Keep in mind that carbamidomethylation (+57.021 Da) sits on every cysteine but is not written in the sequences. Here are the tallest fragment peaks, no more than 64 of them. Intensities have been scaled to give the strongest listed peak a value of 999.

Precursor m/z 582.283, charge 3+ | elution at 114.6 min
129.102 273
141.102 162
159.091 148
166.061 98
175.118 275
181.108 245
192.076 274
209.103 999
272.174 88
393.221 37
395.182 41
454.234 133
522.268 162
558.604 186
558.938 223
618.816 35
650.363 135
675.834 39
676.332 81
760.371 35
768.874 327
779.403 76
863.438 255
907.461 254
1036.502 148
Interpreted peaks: y1 = 175.118, y3 = 393.221, y4 = 522.268, y5 = 650.363, y6 = 779.403, y8 = 907.461, y8 2+ = 454.234, y9 = 1036.502, y11 2+ = 618.816, y12 2+ = 675.834, y13 2+ = 768.874, y14 3+ = 558.604, b2 = 209.103, b3 = 395.182, a2 = 181.108, Imm-W = 159.091, y14 3+ 13C = 558.938
Top candidate: AHWNSLEGAEKEAFR
Assignment confidence: 0.99
Mods: none
Chemical formula: C77H113N23O24
Bonds covered: 11 of 14
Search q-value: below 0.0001
Source protein: dTDP-glucose 4,6-dehydratase (rffG, Q88LZ1)
Position in protein: 112-126
Organism: Pseudomonas putida
Neutral mass: 1743.827 Da
Order taken from the database: S5-L6, G8-A9, A13-F14

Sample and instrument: organism=Pseudomonas putida KT2440. Sample details: strain: PaW85 (KT2440 isogenic); material: whole cells; genotype: rluA deletion; medium: M9 glucose + casamino acids; time: mid-log phase. The enzyme used for digestion was trypsin. The instrument used was LTQ Orbitrap XL.